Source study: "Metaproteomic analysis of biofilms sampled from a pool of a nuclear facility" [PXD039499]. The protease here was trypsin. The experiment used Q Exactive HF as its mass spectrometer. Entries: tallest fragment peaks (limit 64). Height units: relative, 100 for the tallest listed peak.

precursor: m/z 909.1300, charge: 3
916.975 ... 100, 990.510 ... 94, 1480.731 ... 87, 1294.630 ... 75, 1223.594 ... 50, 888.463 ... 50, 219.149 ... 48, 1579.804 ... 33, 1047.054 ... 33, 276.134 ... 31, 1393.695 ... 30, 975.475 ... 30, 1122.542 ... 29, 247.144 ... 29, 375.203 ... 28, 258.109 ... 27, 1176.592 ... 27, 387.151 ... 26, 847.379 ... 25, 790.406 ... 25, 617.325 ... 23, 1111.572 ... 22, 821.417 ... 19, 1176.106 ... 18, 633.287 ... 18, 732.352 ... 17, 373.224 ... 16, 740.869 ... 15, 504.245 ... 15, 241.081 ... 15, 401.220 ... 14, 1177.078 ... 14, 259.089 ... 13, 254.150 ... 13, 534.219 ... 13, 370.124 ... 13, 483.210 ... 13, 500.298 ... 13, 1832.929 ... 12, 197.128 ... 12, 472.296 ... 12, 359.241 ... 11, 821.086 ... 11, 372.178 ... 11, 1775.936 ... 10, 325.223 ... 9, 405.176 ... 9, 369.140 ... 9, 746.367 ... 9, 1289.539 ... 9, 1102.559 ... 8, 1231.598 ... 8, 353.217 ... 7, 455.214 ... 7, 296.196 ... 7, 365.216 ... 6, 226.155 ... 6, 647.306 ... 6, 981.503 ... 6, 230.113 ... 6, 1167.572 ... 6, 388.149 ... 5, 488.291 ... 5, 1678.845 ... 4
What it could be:
* VFQEEIFGPVVSVATFKDDEEALR	99%
Molecular formula: C124H189N29O40 | Precursor mass error: +1.3 ppm | Explained intensity: 84% | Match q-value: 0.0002 | Measured neutral mass: 2724.368 Da | Order not fixed by the main ion series: V1-F2, P9-V10, A22-R24
Fragment matches: 359.241 (y3) | 617.325 (y5) | 732.352 (y6) | 847.379 (y7) | 975.475 (y8) | 1122.542 (y9) | 1223.594 (y10) | 1294.630 (y11) | 1393.695 (y12) | 1480.731 (y13) | 740.869 (y13^2+) | 1579.804 (y14) | 790.406 (y14^2+) | 1775.936 (y16) | 888.463 (y16^2+) | 1832.929 (y17) | 916.975 (y17^2+) | 990.510 (y18^2+) | 1047.054 (y19^2+) | 1111.572 (y20^2+) | 1176.106 (y21^2+) | 247.144 (b2) | 375.203 (b3) | 504.245 (b4) | 633.287 (b5) | 746.367 (b6) | 981.503 (y18-18^2+) | 1102.559 (y20-18^2+) | 1167.572 (y21-17^2+) | 1231.598 (y22-17^2+) | 219.149 (a2) | 197.128 (internal PV) | 230.113 (internal QE-28) | 254.150 (internal GPV) | 258.109 (internal QE) | 276.134 (internal FQ) | 296.196 (internal PVV) | 353.217 (internal GPVV) | 369.140 (internal QEE-18) | 372.178 (internal EEI) | 387.151 (internal QEE) | 401.220 (internal FGPV) | 405.176 (internal FQE) | 534.219 (internal FQEE)